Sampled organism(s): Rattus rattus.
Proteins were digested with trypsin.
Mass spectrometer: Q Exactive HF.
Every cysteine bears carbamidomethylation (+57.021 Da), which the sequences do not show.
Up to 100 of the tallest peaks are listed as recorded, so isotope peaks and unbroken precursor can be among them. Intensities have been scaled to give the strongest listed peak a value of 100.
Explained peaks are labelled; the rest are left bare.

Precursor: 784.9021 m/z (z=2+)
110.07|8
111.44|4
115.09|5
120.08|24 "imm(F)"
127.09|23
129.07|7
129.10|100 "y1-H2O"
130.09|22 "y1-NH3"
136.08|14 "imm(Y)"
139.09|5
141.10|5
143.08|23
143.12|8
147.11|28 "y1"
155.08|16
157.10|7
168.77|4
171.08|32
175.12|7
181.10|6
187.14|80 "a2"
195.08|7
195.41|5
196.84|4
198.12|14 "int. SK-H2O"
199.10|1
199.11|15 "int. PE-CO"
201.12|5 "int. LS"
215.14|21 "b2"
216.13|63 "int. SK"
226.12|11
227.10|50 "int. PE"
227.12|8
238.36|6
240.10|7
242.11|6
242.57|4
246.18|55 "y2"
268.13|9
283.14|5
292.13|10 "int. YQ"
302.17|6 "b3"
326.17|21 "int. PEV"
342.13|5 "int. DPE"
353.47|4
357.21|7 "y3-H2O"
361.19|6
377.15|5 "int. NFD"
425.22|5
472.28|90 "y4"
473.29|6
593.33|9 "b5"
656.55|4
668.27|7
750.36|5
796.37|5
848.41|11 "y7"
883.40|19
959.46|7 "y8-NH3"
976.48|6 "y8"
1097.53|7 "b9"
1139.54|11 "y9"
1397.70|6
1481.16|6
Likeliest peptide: TLSKYQNFDPEVK
Chance of being right: 0.99
PTMs: none
Molecular formula: C71H109N17O23
Calculated monoisotopic mass: 1567.7882 Da
Precursor error: +0.9 ppm
Matched intensity: 69%
Bond coverage: 8 of 12
Measured neutral mass: 1567.790 Da
Stretches of unproven order: T1-L2, N7-D9, P10-E11